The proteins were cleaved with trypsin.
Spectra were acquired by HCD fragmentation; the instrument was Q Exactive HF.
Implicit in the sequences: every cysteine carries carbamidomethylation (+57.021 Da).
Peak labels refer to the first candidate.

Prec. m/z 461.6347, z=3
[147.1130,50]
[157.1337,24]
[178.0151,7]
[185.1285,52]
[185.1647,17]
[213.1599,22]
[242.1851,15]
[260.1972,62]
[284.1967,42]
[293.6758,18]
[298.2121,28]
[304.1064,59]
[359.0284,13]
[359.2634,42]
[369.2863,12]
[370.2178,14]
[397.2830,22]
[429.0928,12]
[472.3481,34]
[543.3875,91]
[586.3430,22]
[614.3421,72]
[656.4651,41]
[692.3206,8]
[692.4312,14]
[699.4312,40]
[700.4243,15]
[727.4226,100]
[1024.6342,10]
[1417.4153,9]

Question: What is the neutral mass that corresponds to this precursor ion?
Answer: 1381.882 Da, where the mass equals 3 times (m/z − 1.00728).

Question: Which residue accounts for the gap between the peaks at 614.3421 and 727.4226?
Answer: The residue mass of leucine or isoleucine (L/I) is 113.0841, which matches the gap of 113.0805.

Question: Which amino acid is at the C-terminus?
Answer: Lysine (K).

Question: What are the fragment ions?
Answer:
* 147.1130 = y1
* 260.1972 = y2
* 359.2634 = y3
* 472.3481 = y4
* 543.3875 = y5
* 656.4651 = y6
* 370.2178 = b3
* 614.3421 = b5
* 727.4226 = b6
* 1024.6342 = b9
* 242.1851 = y2-H2O
* 586.3430 = a5
* 699.4312 = a6
* 157.1337 = int. IA-CO
* 185.1285 = int. IA
* 185.1647 = int. IV-CO
* 213.1599 = int. IV
* 284.1967 = int. AIV
* 298.2121 = int. LIA
* 397.2830 = int. IAIV

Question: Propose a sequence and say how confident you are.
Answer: VNRPFLIAIVLK [99%]

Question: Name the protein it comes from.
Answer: Serpin A3-1 (SERPINA3-1, Q9TTE1), residues 383 to 394 (not unique: other genes encoding it, 2).

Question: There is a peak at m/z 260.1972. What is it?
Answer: m/z 260.1972 = y2; the last 2 residues (LK), charge 1+.

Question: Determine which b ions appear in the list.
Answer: b3, b5, b6 and b9.